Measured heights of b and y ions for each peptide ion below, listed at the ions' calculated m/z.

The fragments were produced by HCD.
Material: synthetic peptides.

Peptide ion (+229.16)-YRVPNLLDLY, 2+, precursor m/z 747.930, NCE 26
  182.081 → 2 y1+
  295.165 → 4 y2+
  486.795 → 3 b6++
  543.337 → 8 b7++
  549.335 → 1 b2+
  600.851 → 100 b8++
  648.403 → 3 b3+
  657.393 → 47 b9++
  847.456 → 2 y7+
  972.583 → 2 b6+
  1085.667 → 4 b7+
  1200.694 → 6 b8+

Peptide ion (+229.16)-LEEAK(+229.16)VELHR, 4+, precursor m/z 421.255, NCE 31
  156.593 → 3 y2++
  175.119 → 16 y1+
  213.135 → 5 y3++
  277.656 → 2 y4++
  312.178 → 14 y2+
  327.190 → 3 y5++
  343.254 → 12 b1+
  361.228 → 1 y7+++
  425.262 → 28 y3+
  472.297 → 24 b2+
  505.819 → 22 y6++
  515.321 → 100 b5++
  541.338 → 10 y7++
  554.305 → 33 y4+
  564.855 → 16 b6++
  601.339 → 39 b3+
  605.859 → 3 y8++
  629.376 → 12 b7++
  653.373 → 15 y5+
  672.377 → 3 b4+
  685.918 → 1 b8++

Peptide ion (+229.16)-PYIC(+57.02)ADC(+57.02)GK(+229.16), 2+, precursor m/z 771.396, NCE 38
  327.223 → 4 b1+
  376.276 → 36 y1+
  433.297 → 30 y2+
  490.286 → 82 b2+
  593.328 → 100 y3+
  603.370 → 44 b3+
  708.355 → 28 y4+
  763.401 → 31 b4+
  779.392 → 30 y5+
  834.438 → 7 b5+
  939.423 → 48 y6+
  949.465 → 45 b6+
  1052.507 → 19 y7+
  1109.496 → 4 b7+
  1166.517 → 5 b8+
  1215.570 → 9 y8+

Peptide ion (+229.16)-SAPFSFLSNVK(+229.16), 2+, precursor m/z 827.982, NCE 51
  317.202 → 100 b1+
  376.276 → 24 y1+
  388.239 → 52 b2+
  475.344 → 8 y2+
  485.292 → 5 b3+
  589.387 → 3 y3+
  632.361 → 11 b4+
  676.419 → 5 y4+
  719.393 → 13 b5+
  866.461 → 3 b6+

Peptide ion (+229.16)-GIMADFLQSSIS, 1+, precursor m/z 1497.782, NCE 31
  287.192 → 6 b1+
  400.276 → 18 b2+
  531.316 → 26 b3+
  602.353 → 19 b4+
  717.380 → 100 b5+
  864.449 → 64 b6+
  977.533 → 65 b7+
  1105.591 → 58 b8+
  1192.623 → 25 b9+
  1279.655 → 24 b10+
  1392.740 → 16 b11+

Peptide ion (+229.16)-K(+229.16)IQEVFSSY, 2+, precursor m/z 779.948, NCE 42
  182.081 → 13 y1+
  269.113 → 8 y2+
  479.310 → 100 b4++
  528.845 → 23 b5++
  587.428 → 13 b1+
  602.379 → 6 b6++
  645.895 → 1 b7++
  700.512 → 4 b2+
  828.571 → 6 b3+
  957.613 → 11 b4+
  1056.682 → 2 b5+

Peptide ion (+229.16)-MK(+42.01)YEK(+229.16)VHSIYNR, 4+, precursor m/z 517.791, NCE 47
  175.119 → 59 y1+
  266.162 → 7 b2++
  289.162 → 13 y2+
  361.211 → 40 b1+
  395.204 → 6 y6++
  452.225 → 51 y3+
  531.316 → 100 b2+
  565.309 → 28 y4+
  590.844 → 95 b5++
  623.367 → 5 y8++
  640.378 → 23 b6++
  652.341 → 79 y5+
  694.380 → 31 b3+
  789.400 → 20 y6+
  823.422 → 27 b4+
  888.469 → 4 y7+

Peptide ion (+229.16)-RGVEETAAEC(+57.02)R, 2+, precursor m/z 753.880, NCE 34
  175.119 → 39 y1+
  335.150 → 100 y2+
  386.271 → 27 b1+
  400.727 → 4 b5++
  443.293 → 3 b2+
  451.251 → 6 b6++
  464.192 → 3 y3+
  486.769 → 15 b7++
  522.288 → 12 b8++
  535.229 → 5 y4+
  542.361 → 4 b3+
  586.809 → 16 b9++
  606.266 → 6 y5+
  666.824 → 15 b10++
  671.404 → 17 b4+
  707.314 → 21 y6+
  800.446 → 13 b5+
  836.357 → 16 y7+
  901.494 → 4 b6+
  965.399 → 6 y8+
  972.531 → 8 b7+
  1043.568 → 11 b8+
  1064.468 → 5 y9+
  1121.489 → 40 y10+
  1172.611 → 38 b9+

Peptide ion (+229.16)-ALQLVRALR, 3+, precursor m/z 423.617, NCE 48
  175.119 → 67 y1+
  258.174 → 2 y4++
  288.203 → 8 y2+
  301.207 → 100 b1+
  307.708 → 2 y5++
  359.240 → 24 y3+
  364.250 → 2 y6++
  428.280 → 2 y7++
  455.805 → 6 b6++
  484.822 → 3 y8++
  542.350 → 41 b3+
  655.434 → 5 b4+
  754.502 → 2 b5+

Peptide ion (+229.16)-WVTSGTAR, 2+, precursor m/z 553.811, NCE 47
  175.119 → 100 y1+
  246.156 → 7 y2+
  404.225 → 7 y4+
  416.250 → 38 b1+
  491.257 → 6 y5+
  515.318 → 20 b2+
  592.305 → 10 y6+
  616.366 → 13 b3+
  691.373 → 11 y7+
  703.398 → 8 b4+
  760.419 → 10 b5+
  861.467 → 5 b6+

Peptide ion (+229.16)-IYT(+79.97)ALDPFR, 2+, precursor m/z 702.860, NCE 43
  175.119 → 32 y1+
  322.187 → 3 y2+
  343.254 → 23 b1+
  419.240 → 100 y3+
  506.318 → 7 b2+
  718.388 → 2 y6+

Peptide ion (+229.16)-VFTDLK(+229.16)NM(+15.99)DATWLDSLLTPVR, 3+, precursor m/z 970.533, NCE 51
  175.119 → 76 y1+
  274.187 → 3 y2+
  329.239 → 80 b1+
  371.240 → 42 y3+
  472.288 → 10 y4+
  476.307 → 25 b2+
  577.355 → 14 b3+
  581.865 → 14 b6++
  585.372 → 9 y5+
  638.887 → 6 b7++
  692.382 → 100 b4+
  698.456 → 8 y6+
  769.918 → 2 b9++
  785.488 → 55 y7+
  805.466 → 13 b5+
  900.515 → 6 y8+
  1199.678 → 11 y10+
  1371.763 → 3 y12+